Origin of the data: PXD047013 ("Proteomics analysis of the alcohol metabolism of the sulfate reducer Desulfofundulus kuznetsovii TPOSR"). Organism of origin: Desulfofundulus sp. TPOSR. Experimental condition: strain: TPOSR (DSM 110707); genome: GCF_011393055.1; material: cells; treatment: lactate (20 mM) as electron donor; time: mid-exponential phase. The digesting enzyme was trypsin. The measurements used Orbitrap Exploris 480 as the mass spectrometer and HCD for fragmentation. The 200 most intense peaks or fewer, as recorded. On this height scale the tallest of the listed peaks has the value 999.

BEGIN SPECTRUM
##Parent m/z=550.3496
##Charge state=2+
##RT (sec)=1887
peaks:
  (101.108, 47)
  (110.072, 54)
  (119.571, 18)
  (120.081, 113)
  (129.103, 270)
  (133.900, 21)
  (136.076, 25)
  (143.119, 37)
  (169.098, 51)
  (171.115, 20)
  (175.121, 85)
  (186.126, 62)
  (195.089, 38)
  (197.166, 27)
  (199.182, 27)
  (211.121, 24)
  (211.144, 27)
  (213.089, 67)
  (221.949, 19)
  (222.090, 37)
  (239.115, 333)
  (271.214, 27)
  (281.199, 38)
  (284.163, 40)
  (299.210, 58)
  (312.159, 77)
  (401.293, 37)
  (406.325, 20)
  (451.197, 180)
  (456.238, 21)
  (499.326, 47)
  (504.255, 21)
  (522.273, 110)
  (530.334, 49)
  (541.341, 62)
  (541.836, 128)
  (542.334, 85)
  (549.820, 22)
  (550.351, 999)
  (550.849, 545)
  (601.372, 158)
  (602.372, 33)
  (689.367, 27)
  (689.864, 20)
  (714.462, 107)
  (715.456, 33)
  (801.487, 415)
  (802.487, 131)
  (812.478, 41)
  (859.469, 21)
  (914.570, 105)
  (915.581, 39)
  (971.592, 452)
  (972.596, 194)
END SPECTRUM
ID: KGISLAELIR (prob. 0.99)
Mods: none; Molecular formula: C49H90N14O14; Monoisotopic mass: 1098.6761 Da; Bonds covered: 9 of 9; Protein match: Ribbon-helix-helix protein, copG family (SAMN02745219_02162, A0A1M6I021); Observed mass: 1098.685 Da; Order taken from the database: none
Assignments: 101.11 = a1; 143.12 = internal GI-28; 169.10 = b2-17; 171.12 = internal GI; 175.12 = y1; 186.13 = b2; 271.21 = a3; 281.20 = b3-18; 299.21 = b3; 401.29 = y3; 499.33 = b5; 530.33 = y4; 541.34 = precursor-18^2+; 541.84 = precursor-17^2+; 542.33 = precursor-17^2+ 13C; 550.35 = precursor^2+; 550.85 = precursor^2+ 13C; 601.37 = y5; 602.37 = y5 13C; 714.46 = y6; 801.49 = y7; 802.49 = y7 13C; 812.48 = b8; 914.57 = y8; 915.58 = y8 13C; 971.59 = y9; 972.60 = y9 13C